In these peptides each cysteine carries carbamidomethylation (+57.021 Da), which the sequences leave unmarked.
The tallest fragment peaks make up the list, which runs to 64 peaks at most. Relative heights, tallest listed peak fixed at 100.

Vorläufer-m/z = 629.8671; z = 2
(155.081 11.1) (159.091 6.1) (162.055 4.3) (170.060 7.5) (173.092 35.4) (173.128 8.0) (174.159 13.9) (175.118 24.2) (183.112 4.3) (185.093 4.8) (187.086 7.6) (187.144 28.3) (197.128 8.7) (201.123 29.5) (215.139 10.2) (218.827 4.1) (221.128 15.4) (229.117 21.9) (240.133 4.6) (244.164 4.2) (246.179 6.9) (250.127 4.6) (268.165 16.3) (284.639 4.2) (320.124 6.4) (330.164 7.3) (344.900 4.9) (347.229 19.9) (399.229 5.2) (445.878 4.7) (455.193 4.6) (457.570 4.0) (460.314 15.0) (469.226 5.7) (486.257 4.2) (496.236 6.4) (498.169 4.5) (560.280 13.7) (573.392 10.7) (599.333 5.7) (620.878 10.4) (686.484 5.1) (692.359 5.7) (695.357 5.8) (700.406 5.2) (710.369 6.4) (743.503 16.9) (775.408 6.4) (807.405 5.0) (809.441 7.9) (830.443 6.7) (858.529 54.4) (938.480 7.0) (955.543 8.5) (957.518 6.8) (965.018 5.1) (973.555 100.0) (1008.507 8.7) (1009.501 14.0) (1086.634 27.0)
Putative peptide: ATLDN[+0.9840]GLLLTVK
Confidence: firm, 99%
Mods: deamidation on N5
Molecular formula: C56H99N13O19
Error: +1.3 ppm
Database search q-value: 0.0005
Ions assigned:
973.555  y9
858.529  y8
173.092  b2
201.123  int(TV)
187.144  int(TL-CO)
1086.634  y10
229.117  int(LD)
347.229  y3
743.503  y7
268.165  b3-H2O
460.314  y4
155.081  b2-H2O
573.392  y5
215.139  int(TL)
197.128  int(TL-H2O)
955.543  y9-H2O
173.128  int(TV-CO)
330.164  int(TLD)
246.179  y2
686.484  y6
183.112  int(TV-H2O)

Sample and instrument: The material is from Nicotiana benthamiana. Proteolytic enzyme: trypsin. The fragmentation method was HCD, and the measurements were made on Q Exactive.